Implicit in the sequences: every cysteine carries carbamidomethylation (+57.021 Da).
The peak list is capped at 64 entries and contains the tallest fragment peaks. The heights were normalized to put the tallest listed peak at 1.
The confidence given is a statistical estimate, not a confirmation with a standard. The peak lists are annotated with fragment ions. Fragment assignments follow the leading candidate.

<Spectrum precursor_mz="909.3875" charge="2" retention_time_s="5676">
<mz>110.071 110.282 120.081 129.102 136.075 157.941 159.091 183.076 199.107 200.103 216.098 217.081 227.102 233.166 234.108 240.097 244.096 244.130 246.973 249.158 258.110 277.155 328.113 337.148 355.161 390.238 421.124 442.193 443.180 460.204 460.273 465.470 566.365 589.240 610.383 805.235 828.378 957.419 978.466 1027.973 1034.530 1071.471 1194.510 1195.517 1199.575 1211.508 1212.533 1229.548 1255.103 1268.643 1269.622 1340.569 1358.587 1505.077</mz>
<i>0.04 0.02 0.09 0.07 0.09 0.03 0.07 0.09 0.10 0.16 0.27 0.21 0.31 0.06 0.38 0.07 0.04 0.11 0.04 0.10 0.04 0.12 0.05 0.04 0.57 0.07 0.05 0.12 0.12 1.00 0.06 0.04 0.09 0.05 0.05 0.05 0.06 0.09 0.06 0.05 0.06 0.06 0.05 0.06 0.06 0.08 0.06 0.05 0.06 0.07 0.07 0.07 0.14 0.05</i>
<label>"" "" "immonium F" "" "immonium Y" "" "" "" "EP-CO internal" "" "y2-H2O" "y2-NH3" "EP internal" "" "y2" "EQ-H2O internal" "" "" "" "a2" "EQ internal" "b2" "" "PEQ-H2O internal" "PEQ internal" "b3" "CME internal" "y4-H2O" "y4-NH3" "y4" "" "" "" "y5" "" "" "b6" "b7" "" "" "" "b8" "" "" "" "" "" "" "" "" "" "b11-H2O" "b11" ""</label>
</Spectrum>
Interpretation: YLLFCMENSAEPEQS (near certain)
PTMs: only the fixed ones
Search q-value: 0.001
Protein: Beta-lactoglobulin (LGB, P02754)
Neutral mass: 1816.760 Da

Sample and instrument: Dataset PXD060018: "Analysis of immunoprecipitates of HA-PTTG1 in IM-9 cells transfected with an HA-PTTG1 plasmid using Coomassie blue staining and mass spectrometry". Sample: Homo sapiens. The study identifies proteins interacting with PTTG1 in the myeloma cell line IM-9. Sample details: strain: IM-9; material: cells; genotype: overexpression of HA-PTTG1; treatment: anti-HA immunoprecipitation (bait HA-PTTG1); extract: anti-HA agarose immunoprecipitate, SDS-PAGE gel bands. The sample was digested using trypsin. Fragmentation: HCD; instrument: LTQ Orbitrap.